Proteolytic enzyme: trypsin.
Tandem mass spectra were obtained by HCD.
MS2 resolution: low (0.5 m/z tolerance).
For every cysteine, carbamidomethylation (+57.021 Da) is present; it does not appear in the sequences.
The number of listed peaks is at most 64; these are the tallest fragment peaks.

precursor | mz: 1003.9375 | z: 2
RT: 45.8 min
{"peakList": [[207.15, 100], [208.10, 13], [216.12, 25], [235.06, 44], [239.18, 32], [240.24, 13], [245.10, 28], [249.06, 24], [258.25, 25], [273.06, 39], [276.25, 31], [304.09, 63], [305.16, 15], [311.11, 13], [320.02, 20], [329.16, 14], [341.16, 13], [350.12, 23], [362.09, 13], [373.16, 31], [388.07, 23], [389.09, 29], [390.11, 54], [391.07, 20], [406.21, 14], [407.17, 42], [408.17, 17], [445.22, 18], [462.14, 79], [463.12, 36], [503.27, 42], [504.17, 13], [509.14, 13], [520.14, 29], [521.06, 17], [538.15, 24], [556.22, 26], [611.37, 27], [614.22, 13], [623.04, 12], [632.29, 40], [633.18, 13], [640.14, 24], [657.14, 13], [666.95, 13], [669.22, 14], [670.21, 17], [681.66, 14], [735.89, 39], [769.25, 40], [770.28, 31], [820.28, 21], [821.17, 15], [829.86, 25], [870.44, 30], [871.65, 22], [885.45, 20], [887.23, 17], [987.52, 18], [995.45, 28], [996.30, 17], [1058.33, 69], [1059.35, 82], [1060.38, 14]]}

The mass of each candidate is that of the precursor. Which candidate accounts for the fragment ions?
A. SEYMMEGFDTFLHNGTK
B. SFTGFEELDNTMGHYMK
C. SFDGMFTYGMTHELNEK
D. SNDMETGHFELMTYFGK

C

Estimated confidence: 99%
Peak assignments: 207.15 [a2], 1058.33 [y9], 390.11 [y3], 235.06 [b2], 503.27 [y4], 407.17 [b4], 769.25 [y6], 632.29 [y5], 373.16 [y3-NH3], 276.25 [y2], 870.44 [y7], 389.09 [b4-H2O], 520.14 [b5-H2O], 611.37 [y10++], 538.15 [b5], 350.12 [b3], 391.07 [y3 M+1], 657.14 [a6], 504.17 [y4 M+1], 633.18 [y5 M+1]